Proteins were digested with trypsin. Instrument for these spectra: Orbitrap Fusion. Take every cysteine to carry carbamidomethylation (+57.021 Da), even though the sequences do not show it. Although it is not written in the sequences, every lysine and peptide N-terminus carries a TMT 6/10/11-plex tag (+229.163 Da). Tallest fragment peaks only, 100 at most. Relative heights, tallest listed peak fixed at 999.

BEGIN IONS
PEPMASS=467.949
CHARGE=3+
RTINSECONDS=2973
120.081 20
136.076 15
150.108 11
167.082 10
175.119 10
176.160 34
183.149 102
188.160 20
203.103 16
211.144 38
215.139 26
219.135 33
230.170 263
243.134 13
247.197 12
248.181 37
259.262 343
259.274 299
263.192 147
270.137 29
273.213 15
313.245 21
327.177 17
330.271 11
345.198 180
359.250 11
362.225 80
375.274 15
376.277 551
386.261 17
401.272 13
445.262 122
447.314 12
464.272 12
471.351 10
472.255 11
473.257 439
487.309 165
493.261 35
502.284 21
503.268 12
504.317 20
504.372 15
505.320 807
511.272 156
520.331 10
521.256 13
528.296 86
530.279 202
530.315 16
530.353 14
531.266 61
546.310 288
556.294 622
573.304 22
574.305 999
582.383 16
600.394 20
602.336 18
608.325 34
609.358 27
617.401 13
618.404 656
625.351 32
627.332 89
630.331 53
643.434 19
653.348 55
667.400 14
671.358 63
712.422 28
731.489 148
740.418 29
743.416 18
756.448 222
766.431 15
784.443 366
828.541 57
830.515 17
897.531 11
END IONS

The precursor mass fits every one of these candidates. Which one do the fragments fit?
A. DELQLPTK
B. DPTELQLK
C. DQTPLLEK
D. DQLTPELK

(C)
Matched b and y fragment ions: 2 for A, 2 for B, 11 for C and 5 for D.

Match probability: 0.99
Marked peaks:
  376.277 y1
  505.320 y2
  618.404 y3
  731.489 y4
  828.541 y5
  345.198 b1
  473.257 b2
  574.305 b3
  671.358 b4
  784.443 b5
  897.531 b6
  359.250 y1-NH3
  487.309 y2-H2O
  600.394 y3-H2O
  556.294 b3-H2O
  653.348 b4-H2O
  766.431 b5-H2O
  445.262 a2
  546.310 a3
  756.448 a5
  183.149 internal-PL-CO
  211.144 internal-PL
  215.139 internal-LE-CO
  243.134 internal-LE
  230.170 tag ion